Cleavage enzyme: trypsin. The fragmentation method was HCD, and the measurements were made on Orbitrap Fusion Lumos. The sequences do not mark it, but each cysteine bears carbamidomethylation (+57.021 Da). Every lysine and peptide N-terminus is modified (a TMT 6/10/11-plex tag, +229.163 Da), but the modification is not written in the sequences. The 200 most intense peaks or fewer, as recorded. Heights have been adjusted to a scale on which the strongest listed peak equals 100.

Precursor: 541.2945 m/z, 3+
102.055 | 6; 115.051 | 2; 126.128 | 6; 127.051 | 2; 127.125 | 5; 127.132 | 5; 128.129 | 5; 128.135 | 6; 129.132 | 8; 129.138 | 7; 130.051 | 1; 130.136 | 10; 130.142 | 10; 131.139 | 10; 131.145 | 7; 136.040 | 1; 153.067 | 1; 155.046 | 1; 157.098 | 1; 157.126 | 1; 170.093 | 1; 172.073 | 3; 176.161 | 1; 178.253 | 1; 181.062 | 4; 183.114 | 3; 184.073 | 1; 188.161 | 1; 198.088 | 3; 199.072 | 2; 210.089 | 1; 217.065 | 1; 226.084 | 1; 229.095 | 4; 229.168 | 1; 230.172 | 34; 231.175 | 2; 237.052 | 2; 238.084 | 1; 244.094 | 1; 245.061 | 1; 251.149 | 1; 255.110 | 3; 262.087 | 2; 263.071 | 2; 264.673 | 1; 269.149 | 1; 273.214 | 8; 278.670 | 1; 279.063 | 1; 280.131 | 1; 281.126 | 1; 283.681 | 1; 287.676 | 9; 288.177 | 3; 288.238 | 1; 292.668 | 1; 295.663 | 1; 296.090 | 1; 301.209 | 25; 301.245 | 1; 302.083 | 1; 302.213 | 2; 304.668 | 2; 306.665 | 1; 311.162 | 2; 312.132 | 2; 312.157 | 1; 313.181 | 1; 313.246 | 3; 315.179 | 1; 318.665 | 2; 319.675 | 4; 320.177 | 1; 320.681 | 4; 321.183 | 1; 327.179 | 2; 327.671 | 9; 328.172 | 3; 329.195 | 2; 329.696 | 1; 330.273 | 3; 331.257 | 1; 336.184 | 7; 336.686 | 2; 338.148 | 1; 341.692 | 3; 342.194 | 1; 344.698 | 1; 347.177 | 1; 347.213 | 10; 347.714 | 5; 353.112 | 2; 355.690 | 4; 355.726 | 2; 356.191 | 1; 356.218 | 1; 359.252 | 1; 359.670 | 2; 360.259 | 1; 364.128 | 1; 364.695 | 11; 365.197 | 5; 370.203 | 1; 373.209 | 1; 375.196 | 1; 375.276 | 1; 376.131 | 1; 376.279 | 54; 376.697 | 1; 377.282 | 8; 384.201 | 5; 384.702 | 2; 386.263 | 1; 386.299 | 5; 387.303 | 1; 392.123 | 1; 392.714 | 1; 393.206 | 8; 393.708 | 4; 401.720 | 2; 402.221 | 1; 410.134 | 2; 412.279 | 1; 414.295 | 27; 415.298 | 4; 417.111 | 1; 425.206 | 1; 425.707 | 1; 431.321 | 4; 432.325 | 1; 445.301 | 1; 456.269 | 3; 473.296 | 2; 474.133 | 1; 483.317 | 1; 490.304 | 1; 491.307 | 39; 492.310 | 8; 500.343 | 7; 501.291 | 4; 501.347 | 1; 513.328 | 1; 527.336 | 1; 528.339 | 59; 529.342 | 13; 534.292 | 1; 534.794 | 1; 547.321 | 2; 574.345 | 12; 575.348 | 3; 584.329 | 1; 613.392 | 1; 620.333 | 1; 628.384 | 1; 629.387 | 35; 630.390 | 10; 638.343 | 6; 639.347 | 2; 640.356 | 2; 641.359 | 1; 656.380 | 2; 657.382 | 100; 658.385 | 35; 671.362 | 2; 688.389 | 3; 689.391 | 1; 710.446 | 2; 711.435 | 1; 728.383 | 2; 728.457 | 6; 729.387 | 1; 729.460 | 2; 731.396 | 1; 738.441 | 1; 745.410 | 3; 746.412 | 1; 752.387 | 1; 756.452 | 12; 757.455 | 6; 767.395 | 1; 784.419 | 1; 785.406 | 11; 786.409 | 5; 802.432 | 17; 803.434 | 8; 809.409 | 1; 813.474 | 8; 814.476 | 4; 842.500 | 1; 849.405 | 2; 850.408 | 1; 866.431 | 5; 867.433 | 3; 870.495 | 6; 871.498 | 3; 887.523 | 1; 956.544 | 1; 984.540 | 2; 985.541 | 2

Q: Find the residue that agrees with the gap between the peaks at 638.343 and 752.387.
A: The gap equals 114.044 and corresponds to asparagine (N), which has a residue mass of 114.043.

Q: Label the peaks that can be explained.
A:
  657.382 b4
  528.339 b3
  376.279 y1
  491.307 y2
  629.387 a4
  658.385 b4 isotope
  230.172 cleaved tag
  414.295 b2
  301.209 b1
  802.432 y6-CH4SO
  529.342 b3 isotope
  574.345 y3-CH4SO
  756.452 b5
  630.390 a4 isotope
  130.136 tag reporter
  131.139 tag reporter
  130.142 tag reporter
  287.676 y3-CH4SO^2
  813.474 b6
  129.132 tag reporter
  492.310 y2 isotope
  803.434 y6-CH4SO isotope
  273.214 a1
  377.282 y1 isotope
  129.138 tag reporter
  131.145 tag reporter
  500.343 a3
  102.055 Imm-E
  638.343 y3
  126.128 tag reporter
  757.455 b5 isotope
  128.135 tag reporter
  728.457 a5
  870.495 b7
  127.132 tag reporter
  386.299 a2
  866.431 y6
  128.129 tag reporter
  127.125 tag reporter
  229.095 internal-GGN
  415.298 b2 isotope
  814.476 b6 isotope
  319.675 y3^2
  745.410 y5-CH4SO
  688.389 y4-CH4SO
  575.348 y3-CH4SO isotope
  871.498 b7 isotope
  867.433 y6 isotope
  288.177 y3-CH4SO^2 isotope
  172.073 internal-GN
  849.405 y6-NH3
  729.460 a5 isotope
  473.296 y2-H2O
  302.213 b1 isotope
  231.175 cleaved tag isotope
  115.051 internal-GG
  984.540 b8
  311.162 y3-NH3^2
  262.087 internal-NM(+15.99)
  639.347 y3 isotope
  985.541 b8 isotope
  263.071 internal-M(+15.99)D
  244.094 internal-NE
  501.347 a3 isotope
  320.177 y3^2 isotope
  746.412 y5-CH4SO isotope
  809.409 y5
  850.408 y6-NH3 isotope
  376.697 y4^2
  689.391 y4-CH4SO isotope
  344.698 y4-CH4SO^2
  425.206 y6-NH3^2
  376.131 internal-GGNM(+15.99)
  752.387 y4
  359.252 y1-NH3
  226.084 internal-NE-H2O
  738.441 b5-H2O
  842.500 a7
  157.098 internal-VG
  387.303 a2 isotope
  620.333 y3-H2O
  956.544 a8
  425.707 y6-NH3^2 isotope

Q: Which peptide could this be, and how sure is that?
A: {"ALNEVGGNM(+15.99)DK": "99%"}